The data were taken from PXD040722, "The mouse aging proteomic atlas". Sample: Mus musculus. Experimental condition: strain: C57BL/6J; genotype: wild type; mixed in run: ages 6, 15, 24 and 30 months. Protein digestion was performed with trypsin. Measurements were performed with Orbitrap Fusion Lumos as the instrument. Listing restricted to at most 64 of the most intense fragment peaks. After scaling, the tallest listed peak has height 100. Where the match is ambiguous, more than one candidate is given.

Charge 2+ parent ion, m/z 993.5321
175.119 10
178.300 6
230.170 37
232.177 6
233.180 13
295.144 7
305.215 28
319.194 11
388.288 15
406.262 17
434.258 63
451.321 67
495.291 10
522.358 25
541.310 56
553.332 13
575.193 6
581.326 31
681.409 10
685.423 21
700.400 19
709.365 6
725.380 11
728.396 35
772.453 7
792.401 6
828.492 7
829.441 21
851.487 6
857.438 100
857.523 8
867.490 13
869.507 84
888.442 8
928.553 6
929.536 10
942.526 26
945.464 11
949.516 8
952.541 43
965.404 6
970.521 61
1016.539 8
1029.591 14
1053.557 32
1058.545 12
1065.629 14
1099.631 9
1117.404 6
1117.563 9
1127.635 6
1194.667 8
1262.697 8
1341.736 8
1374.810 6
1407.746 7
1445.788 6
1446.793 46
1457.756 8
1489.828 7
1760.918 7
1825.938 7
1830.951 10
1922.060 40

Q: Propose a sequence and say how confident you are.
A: [TMTpro]-EFFEIM[Oxidation]PSYAK[TMTpro]
ID confidence: 99%

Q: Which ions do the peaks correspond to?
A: b_4 (857.44) | y_5 (869.51) | y_1 (451.32) | b_1 (434.26) | b_5 (970.52) | y_6-CH4SO (952.54) | b_3 (728.40) | b_6-CH4SO (1053.56) | b_2 (581.33) | intact tag (305.22) | a_5 (942.53) | y_2 (522.36) | a_4 (829.44) | y_3 (685.42) | a_3 (700.40) | a_1 (406.26) | y_7-CH4SO (1065.63) | a_2 (553.33) | b_6 (1117.56) | y_9-CH4SO (1341.74) | y_8-CH4SO (1194.67) | y_6 (1016.54) | y_4 (772.45) | internal FF (295.14)